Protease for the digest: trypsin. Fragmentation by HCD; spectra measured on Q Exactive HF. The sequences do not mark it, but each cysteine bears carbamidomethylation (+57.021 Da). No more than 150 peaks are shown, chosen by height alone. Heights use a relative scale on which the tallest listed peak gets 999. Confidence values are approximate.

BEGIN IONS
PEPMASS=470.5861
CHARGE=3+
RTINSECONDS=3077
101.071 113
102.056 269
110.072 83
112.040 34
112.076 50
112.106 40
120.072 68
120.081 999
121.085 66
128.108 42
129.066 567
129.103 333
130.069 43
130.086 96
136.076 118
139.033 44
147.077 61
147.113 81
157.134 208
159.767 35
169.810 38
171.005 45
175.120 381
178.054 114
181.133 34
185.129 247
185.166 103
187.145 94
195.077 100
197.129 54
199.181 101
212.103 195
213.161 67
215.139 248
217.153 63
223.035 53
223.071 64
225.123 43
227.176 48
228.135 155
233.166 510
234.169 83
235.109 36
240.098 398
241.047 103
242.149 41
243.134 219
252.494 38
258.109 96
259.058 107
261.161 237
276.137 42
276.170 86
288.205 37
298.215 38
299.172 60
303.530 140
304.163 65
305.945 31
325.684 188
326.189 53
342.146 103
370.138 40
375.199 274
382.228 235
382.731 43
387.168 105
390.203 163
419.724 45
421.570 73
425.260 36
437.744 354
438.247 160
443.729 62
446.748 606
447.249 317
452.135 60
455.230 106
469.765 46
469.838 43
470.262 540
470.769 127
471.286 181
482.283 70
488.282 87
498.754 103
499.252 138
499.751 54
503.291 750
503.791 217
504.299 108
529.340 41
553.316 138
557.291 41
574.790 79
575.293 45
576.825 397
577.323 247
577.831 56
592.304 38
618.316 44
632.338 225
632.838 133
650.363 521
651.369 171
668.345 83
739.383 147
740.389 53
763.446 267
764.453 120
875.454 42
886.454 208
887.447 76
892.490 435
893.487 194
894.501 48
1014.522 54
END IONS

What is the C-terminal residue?
It is arginine (R).

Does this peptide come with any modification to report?
No modifications to list.

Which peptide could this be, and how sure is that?
1) EQFIEIFKAER - near certain

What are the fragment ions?
101.071,imm(Q)
102.056,a1
120.081,imm(F)
121.085,imm(F) M+1
175.120,y1
215.139,int. IE-CO
225.123,int. IE-H2O
233.166,int. FI-CO
234.169,int. FI-CO M+1
240.098,b2-H2O
243.134,int. IE
258.109,b2
261.161,int. FI
276.137,int. QF
276.170,int. FK
304.163,y2
325.684,y5++
375.199,y3
382.228,y6++
382.731,y6++ M+1
387.168,b3-H2O
390.203,int. FIE
437.744,y7-H2O++
438.247,y7-H2O++ M+1
446.748,y7++
447.249,y7++ M+1
503.291,y4
504.299,y4 M+1
576.825,y9++
577.323,y9++ M+1
618.316,b10++
632.338,y10-NH3++
632.838,y10-NH3++ M+1
650.363,y5
651.369,y5 M+1
763.446,y6
764.453,y6 M+1
892.490,y7
893.487,y7 M+1

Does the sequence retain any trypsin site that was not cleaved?
It contains 1, located after K8.

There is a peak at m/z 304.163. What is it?
At m/z 304.163: y2, corresponding to the last 2 residues (ER), charge 1+.

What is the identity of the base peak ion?
Ion: imm(F). m/z: 120.081. Corresponds to the immonium ion of phenylalanine.

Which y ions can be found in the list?
y1, y2, y3, y4, y5, y6, y7 and y9.